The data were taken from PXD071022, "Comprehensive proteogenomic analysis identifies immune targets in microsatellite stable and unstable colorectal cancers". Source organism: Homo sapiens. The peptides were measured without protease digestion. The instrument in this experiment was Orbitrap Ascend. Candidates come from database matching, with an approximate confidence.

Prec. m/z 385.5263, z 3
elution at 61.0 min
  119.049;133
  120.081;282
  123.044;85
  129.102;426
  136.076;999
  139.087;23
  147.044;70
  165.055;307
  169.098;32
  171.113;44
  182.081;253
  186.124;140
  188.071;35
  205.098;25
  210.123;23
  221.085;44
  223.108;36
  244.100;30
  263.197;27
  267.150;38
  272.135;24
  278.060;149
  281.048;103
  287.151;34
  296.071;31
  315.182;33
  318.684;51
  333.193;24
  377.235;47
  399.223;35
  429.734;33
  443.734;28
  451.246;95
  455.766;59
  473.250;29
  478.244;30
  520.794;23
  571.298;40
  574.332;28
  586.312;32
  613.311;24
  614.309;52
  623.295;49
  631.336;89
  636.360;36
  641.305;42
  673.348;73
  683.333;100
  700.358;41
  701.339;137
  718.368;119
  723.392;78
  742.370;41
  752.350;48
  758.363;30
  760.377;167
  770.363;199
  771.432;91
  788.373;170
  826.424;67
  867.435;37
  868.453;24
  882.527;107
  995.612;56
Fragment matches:
- 120.081: F immonium
- 136.076: Y immonium
- 169.098: b2-NH3+
- 182.081: y1+
- 186.124: b2+
- 315.182: b3-H2O+
- 318.684: b5++
- 333.193: b3+
- 443.734: b7++
- 451.246: internal FFR
- 478.244: b8-H2O++
- 614.309: internal FFRY
- 636.360: b5+
- 868.453: b7-H2O+
Candidate: GKFFRYSSY
Match confidence: 98%
Mods: none
Calculated monoisotopic mass: 1153.5556 Da
Share of listed intensity explained: 35%
Bond coverage: 5 of 8
Source protein: Zinc finger protein 121 (ZNF121, P58317)
Species: Homo sapiens
Observed mass: 1153.557 Da
Order not shown by the fragments: G1-K2, F4-R5, Y6-S7